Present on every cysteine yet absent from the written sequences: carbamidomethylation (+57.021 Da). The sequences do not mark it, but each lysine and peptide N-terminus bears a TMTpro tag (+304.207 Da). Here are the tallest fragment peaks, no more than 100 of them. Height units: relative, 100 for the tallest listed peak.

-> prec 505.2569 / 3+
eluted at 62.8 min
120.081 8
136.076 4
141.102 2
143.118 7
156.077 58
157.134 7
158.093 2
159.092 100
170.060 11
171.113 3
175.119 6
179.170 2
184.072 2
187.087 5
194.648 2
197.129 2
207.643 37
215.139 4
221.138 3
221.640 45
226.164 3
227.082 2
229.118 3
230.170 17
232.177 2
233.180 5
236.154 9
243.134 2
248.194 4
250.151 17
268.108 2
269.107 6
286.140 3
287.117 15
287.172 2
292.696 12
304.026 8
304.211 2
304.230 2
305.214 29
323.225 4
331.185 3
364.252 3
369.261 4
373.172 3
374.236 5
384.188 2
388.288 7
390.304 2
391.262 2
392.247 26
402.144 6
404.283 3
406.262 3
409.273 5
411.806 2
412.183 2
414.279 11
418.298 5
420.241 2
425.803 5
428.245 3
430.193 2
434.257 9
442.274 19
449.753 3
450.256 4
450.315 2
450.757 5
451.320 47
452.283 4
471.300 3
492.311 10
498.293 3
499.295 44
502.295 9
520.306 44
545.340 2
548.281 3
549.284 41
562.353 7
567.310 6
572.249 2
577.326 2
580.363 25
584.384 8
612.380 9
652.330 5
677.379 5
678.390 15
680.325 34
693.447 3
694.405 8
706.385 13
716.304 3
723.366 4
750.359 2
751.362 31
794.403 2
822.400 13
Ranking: {"HGIWGSGLDMH": "confident"}
PTMs: only the fixed ones
Calculated monoisotopic mass: 1512.7468 Da
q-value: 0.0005
Specificity: one end was not made by the enzyme
Order not shown by the fragments: G7-L8
Labelled peaks:
159.092,imm(W)
156.077,y(1)+
221.640,b(1)++
499.295,b(2)+
305.214,cleaved tag
442.274,b(1)+
250.151,b(2)++
287.117,y(2)+
414.279,a(1)+
612.380,b(3)+
584.384,a(3)+
269.107,y(2)-H2O+
402.144,y(3)+
428.245,b(5)++
716.304,y(7)+
373.172,int SGLD
286.140,int GLD
471.300,a(2)+
572.249,y(5)+

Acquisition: The specimen is from Rattus norvegicus. Recorded for this sample: strain: Wistar (RjHan:WI), male; material: liver; fraction: 1. Cleavage enzyme: trypsin. Tandem mass spectra were obtained on Q Exactive HF by means of HCD fragmentation.